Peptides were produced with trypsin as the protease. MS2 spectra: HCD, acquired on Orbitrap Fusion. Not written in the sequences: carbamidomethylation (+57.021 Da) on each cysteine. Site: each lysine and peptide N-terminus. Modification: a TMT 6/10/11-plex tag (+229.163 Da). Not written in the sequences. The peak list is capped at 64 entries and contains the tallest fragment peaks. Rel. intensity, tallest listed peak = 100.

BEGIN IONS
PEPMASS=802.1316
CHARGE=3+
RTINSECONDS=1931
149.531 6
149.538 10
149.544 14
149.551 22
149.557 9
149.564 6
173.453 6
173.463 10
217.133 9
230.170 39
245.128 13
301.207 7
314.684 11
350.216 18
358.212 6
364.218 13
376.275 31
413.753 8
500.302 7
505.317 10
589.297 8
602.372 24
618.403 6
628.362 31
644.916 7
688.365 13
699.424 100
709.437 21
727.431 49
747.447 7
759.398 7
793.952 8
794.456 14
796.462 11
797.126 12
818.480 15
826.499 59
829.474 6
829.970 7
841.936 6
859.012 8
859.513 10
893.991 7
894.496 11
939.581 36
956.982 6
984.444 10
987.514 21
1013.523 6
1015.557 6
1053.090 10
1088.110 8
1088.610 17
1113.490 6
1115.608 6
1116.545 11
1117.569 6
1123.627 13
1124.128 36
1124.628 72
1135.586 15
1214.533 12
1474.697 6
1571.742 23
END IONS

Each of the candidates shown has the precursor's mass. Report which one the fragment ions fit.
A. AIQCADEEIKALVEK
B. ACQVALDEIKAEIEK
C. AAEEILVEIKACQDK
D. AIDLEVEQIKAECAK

The answer is ACQVALDEIKAEIEK, option B. Count the b and y ions that match: 3 for A, 17 for B, 2 for C and 2 for D.

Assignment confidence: 0.99
Explained peaks: 230.170 is tag ion, 376.275 is y1, 709.437 is y8^2+, 987.514 is b7, 818.480 is y5, 794.456 is b10^2+ M+1, 688.365 is b4, 894.496 is b12^2+ M+1, 796.462 is prec-NH3^3+, 1116.545 is b8, 505.317 is y2, 859.513 is y11^2+ M+1, 793.952 is b10^2+, 589.297 is b3, 859.012 is y11^2+, 747.447 is y4, 644.916 is y7^2+, 829.970 is b11^2+ M+1, 301.207 is b1, 759.398 is b5, 893.991 is b12^2+, 618.403 is y3, 829.474 is b11^2+